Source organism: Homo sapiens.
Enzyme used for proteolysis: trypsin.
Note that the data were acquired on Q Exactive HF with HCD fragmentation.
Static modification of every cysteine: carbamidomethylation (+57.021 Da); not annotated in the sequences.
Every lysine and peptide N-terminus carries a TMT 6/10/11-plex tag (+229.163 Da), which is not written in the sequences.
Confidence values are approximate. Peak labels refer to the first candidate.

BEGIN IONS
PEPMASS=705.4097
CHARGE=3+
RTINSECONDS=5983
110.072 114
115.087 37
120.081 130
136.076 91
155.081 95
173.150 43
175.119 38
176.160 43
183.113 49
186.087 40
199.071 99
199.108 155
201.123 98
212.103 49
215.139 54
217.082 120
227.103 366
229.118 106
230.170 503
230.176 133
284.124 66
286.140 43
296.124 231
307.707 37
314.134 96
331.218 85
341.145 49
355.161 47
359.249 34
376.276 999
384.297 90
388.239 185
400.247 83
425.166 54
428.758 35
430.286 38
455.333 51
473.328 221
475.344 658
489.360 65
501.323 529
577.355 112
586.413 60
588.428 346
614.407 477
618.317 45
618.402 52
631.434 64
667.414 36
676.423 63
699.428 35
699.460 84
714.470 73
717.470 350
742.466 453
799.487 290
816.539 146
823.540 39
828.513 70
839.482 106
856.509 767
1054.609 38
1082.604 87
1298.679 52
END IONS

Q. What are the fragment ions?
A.
376.276,y1 +K
475.344,y2 +V
588.428,y3 +L
717.470,y4 +E
816.539,y5 +V
331.218,b1 +T
388.239,b2 +G
501.323,b3 +I
614.407,b4 +L
742.466,b5 +Q
799.487,b6 +G
856.509,b7 +G
1082.604,b9 +PE
1298.679,b11 +SE
359.249,y1-NH3
699.460,y4-H2O
839.482,b7-NH3
473.328,a3
586.413,a4
714.470,a5
828.513,a7
1054.609,a9
155.081,int. GP
186.087,int. QG
199.071,int. ES-H2O
199.108,int. PE-CO
201.123,int. EV-CO
212.103,int. GGP
217.082,int. ES
227.103,int. PE
229.118,int. EV
284.124,int. GPE
296.124,int. PES-H2O
314.134,int. PES
341.145,int. GGPE
230.170,tag ion

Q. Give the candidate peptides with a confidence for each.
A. TGILQGGPESEVELVK - 99%

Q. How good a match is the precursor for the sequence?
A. theoretical_mz=705.4085; error=+1.7 ppm.

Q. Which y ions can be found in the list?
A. y1, y2, y3, y4 and y5.